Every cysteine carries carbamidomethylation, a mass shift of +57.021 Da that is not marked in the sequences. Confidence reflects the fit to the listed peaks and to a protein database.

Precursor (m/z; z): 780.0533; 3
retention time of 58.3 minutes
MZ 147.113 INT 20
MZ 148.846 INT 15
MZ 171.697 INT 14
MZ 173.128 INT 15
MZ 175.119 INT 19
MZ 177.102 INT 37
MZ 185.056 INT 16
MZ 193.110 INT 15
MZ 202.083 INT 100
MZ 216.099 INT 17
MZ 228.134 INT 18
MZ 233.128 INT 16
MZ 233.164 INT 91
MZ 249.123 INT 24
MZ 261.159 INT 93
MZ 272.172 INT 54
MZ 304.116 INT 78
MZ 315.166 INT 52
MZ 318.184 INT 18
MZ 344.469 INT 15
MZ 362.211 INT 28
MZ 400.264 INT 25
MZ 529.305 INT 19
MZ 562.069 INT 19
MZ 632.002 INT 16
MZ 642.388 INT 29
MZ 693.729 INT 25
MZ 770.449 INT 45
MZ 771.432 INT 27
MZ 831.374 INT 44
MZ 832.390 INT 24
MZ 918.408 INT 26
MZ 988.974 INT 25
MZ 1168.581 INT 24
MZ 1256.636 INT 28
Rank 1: LFTPYTETEIENEEIEKPR
How sure: 0.99
Modified residues: none
Precursor error: +0.2 ppm
Bond coverage: 9 of 18
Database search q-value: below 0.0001
Protein's organism: Bos taurus
Fragment assignments: 175.119 is y1, 233.164 is a2, 261.159 is b2, 272.172 is y2, 362.211 is b3, 400.264 is y3, 529.305 is y4, 642.388 is y5, 771.432 is y6, 988.974 is y16++, 1256.636 is y10

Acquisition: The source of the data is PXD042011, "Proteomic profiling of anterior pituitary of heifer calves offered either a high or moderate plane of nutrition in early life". Source organism: Bos taurus. Experimental condition: material: anterior pituitary; time: 21 weeks of age. Enzyme: trypsin. Acquired on Q Exactive HF with HCD.